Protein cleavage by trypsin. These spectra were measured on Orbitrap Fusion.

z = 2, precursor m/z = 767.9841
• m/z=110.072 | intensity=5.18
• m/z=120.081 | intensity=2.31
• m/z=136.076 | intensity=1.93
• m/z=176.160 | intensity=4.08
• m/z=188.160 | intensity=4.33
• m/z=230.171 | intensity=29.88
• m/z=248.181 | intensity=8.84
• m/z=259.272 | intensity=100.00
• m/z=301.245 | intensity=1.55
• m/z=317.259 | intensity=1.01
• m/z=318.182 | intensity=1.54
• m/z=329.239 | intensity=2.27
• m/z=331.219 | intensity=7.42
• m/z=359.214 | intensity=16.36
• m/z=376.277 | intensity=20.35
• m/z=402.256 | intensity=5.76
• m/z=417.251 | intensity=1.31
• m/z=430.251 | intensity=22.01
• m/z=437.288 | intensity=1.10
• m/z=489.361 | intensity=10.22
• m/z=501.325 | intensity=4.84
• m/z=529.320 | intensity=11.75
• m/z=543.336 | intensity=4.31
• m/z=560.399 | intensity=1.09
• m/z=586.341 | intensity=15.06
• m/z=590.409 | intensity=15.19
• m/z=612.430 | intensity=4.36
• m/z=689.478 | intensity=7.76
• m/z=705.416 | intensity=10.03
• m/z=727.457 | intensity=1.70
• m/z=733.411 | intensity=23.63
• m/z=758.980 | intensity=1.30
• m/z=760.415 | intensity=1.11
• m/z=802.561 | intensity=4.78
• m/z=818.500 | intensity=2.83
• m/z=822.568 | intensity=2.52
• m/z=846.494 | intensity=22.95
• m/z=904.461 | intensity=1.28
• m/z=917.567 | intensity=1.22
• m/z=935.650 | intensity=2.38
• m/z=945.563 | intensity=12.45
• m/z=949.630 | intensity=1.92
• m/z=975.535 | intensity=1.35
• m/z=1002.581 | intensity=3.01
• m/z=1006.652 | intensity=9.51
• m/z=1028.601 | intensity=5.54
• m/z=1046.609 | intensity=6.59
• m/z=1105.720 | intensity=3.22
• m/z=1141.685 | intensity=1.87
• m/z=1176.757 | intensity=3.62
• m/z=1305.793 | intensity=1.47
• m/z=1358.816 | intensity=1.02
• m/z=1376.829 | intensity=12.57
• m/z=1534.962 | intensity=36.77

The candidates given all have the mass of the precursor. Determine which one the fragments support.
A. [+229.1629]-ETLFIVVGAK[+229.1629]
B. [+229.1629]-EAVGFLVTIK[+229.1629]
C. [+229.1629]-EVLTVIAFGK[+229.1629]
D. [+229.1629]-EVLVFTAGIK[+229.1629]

The answer is B.

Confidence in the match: 99%
Peak assignments:
ion	m/z
immonium F	120.081
cleaved tag	230.171
internal GFL	318.182
a1	331.219
b1	359.214
y1	376.277
a2	402.256
internal VGFL	417.251
b2	430.251
y2	489.361
a3	501.325
b3	529.320
b4	586.341
y3	590.409
y4	689.478
a5	705.416
b5	733.411
prec-H2O++	758.980
y5	802.561
a6	818.500
b6	846.494
a7	917.567
b7	945.563
y6	949.630
y7	1006.652
b8-H2O	1028.601
b8	1046.609
y8	1105.720
b9-H2O	1141.685
y9	1176.757
prec	1534.962